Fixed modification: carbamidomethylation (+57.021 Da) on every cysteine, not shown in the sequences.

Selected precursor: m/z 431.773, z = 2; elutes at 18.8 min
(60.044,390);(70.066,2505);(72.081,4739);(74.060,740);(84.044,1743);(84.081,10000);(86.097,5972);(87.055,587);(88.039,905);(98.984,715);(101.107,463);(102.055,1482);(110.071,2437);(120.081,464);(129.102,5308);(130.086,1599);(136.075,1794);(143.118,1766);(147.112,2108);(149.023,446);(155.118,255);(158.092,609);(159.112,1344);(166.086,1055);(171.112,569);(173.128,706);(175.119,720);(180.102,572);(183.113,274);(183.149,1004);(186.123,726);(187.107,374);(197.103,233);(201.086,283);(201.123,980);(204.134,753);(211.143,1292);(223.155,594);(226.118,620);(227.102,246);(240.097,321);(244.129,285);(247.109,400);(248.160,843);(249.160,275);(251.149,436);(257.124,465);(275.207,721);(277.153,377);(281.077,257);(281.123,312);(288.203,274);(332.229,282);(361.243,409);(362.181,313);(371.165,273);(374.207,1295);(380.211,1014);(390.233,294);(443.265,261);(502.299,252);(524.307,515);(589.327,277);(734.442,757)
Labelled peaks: 70.066 P immonium, 74.060 T immonium, 84.081 K-NH3 immonium, 86.097 L/I immonium, 101.107 a1, 129.102 y1-H2O, 130.086 y1-NH3, 136.075 Y immonium, 147.112 y1, 248.160 y2, 361.243 y3, 374.207 internal-PIY, 502.299 b4, 524.307 y4, 734.442 y6
Candidates:
- KPIYLTK, fairly high, 90%
- KPIYITK, very low, 5%
I/L variants: identical fragment masses.
Modified residues: none; Formula: C42H71N9O10; Explained intensity: 49%; Bond coverage: 5 of 6; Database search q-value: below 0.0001; Precursor neutral mass: 861.531 Da

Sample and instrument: Source species: Schistosoma mansoni. Conditions of this sample: material: male head; time: adult, 45 days after mouse infection; sex: male. Protease: trypsin.